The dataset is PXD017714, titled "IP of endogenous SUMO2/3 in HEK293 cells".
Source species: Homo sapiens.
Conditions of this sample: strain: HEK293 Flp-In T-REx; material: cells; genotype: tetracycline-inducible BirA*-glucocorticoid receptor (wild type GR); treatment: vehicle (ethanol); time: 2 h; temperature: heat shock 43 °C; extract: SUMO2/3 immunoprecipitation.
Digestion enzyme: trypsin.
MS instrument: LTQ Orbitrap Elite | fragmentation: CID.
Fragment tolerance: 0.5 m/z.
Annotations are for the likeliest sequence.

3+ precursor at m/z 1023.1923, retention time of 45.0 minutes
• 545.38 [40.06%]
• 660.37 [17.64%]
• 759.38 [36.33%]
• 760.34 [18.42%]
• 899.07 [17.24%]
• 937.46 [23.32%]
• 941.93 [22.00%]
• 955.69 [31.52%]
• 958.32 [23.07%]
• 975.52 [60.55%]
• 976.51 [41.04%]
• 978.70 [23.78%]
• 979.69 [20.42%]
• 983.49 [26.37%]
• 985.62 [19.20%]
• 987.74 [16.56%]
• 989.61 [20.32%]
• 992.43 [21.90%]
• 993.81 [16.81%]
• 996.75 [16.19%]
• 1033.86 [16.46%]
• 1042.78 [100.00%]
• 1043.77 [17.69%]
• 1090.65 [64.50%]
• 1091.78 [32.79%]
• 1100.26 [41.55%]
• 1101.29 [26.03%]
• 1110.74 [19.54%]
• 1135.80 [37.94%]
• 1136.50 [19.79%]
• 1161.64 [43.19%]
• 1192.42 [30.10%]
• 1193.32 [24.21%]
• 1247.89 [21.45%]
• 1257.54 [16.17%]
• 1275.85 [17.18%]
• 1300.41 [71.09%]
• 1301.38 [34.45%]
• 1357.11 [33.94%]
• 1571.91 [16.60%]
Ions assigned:
545.38 → y4
660.37 → y5
759.38 → y6
760.34 → y6 iso1
937.46 → y16 2+
975.52 → y8
976.51 → y8 iso1
989.61 → b18 2+
1042.78 → y18 2+
1090.65 → y9 or b20 2+
1100.26 → y19 2+
1135.80 → y20 2+
1161.64 → y10
1192.42 → y21 2+
1247.89 → y22-H2O 2+
1300.41 → y23 2+
1357.11 → y24 2+
ID: INQLSELADPLKDELNLADSEVDNQKR 99%
Precursor mass error: +2.6 ppm | Share of listed intensity explained: 59% | Bond coverage: 13 of 26 | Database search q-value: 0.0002 | Protein's organism: Homo sapiens | Observed mass: 3066.555 Da | Residues the ladder does not order: I1-Q3, S5-E6, P10-L11, K12-L17, S20-E21, N24-R27